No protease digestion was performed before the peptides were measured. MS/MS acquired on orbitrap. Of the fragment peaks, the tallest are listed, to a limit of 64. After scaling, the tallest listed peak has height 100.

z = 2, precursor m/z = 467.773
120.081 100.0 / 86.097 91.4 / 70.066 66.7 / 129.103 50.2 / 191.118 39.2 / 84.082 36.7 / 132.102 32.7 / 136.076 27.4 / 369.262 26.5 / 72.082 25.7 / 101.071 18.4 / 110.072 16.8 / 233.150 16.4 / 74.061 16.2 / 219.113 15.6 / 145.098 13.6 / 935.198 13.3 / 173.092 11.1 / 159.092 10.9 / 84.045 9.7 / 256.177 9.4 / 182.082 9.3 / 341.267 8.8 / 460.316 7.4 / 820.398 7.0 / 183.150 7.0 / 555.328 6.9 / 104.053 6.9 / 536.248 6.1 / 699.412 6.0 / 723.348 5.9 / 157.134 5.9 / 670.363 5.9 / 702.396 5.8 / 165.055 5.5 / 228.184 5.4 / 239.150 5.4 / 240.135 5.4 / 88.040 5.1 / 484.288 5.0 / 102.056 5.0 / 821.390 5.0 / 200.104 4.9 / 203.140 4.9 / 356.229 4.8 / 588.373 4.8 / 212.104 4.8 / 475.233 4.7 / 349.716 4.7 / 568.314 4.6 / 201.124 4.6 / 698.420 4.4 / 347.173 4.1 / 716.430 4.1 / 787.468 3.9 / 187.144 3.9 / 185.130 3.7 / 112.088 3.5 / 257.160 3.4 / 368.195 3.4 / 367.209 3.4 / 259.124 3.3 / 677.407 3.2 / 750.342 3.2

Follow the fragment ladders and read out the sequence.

Precursor (2+) at m/z 467.773: neutral mass 933.531 Da.

From the C-terminus, the y series, with water plus one proton (19.018) as its origin:
y1 132.102: +113.084 = L/I
y2 233.150: +101.048 = T
y4 460.316: +227.166 = a mass that would fit K + V
y5 588.373: +128.057 = Q
y6 716.430: +128.057 = Q
y7 787.468: +71.038 = A
Gap from the last y ion to MH+: 147.07 = F

From the N-terminus, the b series, with one proton (1.007) as its origin:
b2 219.113: +218.106 = a mass that would fit A + F
b3 347.173: +128.060 = Q
b4 475.233: +128.060 = Q
b6 702.396: +227.163 = a mass that would fit K + V
Step from the final b ion to the whole peptide (MH+ - H2O): 214.13 = a mass that would fit L/I + T

Sequence with mass gaps: FAQQ[227.163]TL. I and L are not distinguished.

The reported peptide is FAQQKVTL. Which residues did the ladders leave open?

- KV: calculated 227.163, observed 227.163
Total: 933.528 Da calculated, 933.531 Da from the precursor.

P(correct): 99%
Interpreted peaks: 72.082 [imm. V], 74.061 [imm. T], 84.045 [imm. Q-NH3], 84.082 [imm. K-NH3], 86.097 [imm. L/I], 101.071 [imm. Q], 120.081 [imm. F], 132.102 [y1], 191.118 [a2], 200.104 [internal AQ], 201.124 [internal VT], 219.113 [b2], 233.150 [y2], 257.160 [internal QK], 347.173 [b3], 349.716 [y6-H2O++], 356.229 [internal QKV], 460.316 [y4], 475.233 [b4], 484.288 [internal QQKV], 588.373 [y5], 698.420 [y6-H2O], 699.412 [y6-NH3], 702.396 [b6], 716.430 [y6], 787.468 [y7]